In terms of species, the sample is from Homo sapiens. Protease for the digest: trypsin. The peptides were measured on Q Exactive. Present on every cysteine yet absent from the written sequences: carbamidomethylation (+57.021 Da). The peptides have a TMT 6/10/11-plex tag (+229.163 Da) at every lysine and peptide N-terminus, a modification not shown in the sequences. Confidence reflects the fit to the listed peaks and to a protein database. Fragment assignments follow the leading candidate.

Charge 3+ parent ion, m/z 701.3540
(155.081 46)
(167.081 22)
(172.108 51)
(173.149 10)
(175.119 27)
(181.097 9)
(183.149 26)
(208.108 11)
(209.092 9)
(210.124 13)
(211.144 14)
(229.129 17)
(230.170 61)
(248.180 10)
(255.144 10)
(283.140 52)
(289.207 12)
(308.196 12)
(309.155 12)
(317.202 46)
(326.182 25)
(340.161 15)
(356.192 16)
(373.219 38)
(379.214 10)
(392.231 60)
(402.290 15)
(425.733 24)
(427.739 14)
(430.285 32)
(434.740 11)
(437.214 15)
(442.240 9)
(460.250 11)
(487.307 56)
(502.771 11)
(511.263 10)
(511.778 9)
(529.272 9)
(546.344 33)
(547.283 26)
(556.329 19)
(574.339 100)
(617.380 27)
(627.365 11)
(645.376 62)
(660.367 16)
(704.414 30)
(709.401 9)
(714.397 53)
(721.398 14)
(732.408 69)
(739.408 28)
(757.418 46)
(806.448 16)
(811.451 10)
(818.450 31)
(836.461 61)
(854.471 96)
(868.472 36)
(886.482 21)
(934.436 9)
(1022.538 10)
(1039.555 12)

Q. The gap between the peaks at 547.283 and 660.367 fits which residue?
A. The peaks are 113.084 apart, matching leucine or isoleucine (L/I) with residue mass 113.084.

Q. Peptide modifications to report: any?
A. Yes. Modification entry: phosphorylation on S6.

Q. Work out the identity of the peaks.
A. y1 = 175.119, y3 = 373.219, y4 = 460.250, y5 = 547.283, y6 = 660.367, y7 = 757.418, y7 2+ = 379.214, y8 = 854.471, y8 2+ = 427.739, y10 = 1039.555, b1 = 317.202, b2 = 430.285, b3 = 487.307, b4 = 574.339, b5 = 645.376, y3-NH3 = 356.192, y4-H2O = 442.240, y5-H2O = 529.272, y7-H2O = 739.408, y8-H2O = 836.461, b4-H2O = 556.329, b5-H2O = 627.365, b6-H3PO4 = 714.397, b7-H3PO4 = 811.451, b8-H3PO4 = 868.472, b10-H3PO4 = 1022.538, a1 = 289.207, a2 = 402.290, a4 = 546.344, a5 = 617.380, int(PG) = 155.081, int(PL-CO) = 183.149, int(PL) = 211.144, int(PGQ) = 283.140, int(PPL) = 308.196, int(PGPG) = 309.155, int(GPGQ) = 340.161, int(PGPGQ) = 437.214, cleaved tag = 230.170

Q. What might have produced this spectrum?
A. SLGSAS[Phospho]PGPGQPPLSSPTR (confidence 99%)

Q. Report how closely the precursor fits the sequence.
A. Calculation gives m/z 701.3542, hence an error of -0.3 ppm.